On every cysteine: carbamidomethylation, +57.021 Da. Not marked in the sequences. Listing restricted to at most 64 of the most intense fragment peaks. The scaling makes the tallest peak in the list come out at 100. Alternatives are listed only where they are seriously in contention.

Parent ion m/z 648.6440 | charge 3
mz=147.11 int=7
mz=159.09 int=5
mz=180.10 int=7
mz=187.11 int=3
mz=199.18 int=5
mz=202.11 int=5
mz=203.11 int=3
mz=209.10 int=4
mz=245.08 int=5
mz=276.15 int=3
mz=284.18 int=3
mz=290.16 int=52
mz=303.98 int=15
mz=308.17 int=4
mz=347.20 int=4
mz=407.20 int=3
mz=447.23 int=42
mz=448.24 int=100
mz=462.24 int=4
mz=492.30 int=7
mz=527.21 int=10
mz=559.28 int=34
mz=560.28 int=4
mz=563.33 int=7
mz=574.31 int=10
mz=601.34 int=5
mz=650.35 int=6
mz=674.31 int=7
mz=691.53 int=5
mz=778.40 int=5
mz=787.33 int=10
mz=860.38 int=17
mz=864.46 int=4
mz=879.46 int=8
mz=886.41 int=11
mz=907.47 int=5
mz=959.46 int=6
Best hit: IM[Oxidation]PGADADVVVWDPDATR
Confidence: strong, 90%
Modified residues: oxidation on M2
Formula: C84H130N22O29S
Monoisotopic mass: 1942.9095 Da
Precursor mass error: +0.4 ppm
Bonds covered: 8 of 17
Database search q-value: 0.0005
From protein: Collapsin response mediator protein 5.2 (dpysl5b, Q52PJ8)
Location: 395-412
Neutral mass: 1942.910 Da
Stretches of unproven order: I1-D8, A16-R18
Assignments:
y3 347.20
y4 462.24
y5 559.28
y6 674.31
y7 860.38
y8 959.46
b8 787.33
b9 886.41
imm W 159.09

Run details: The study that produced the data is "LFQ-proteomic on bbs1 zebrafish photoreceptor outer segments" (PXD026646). Biological source: Danio rerio. Sample details: material: photoreceptor outer segments (retina); genotype: bbs1 knockout; time: adult, 5 months; extract: sucrose gradient enriched outer segments. Digested with trypsin. Spectra from Q Exactive HF, fragmentation method HCD.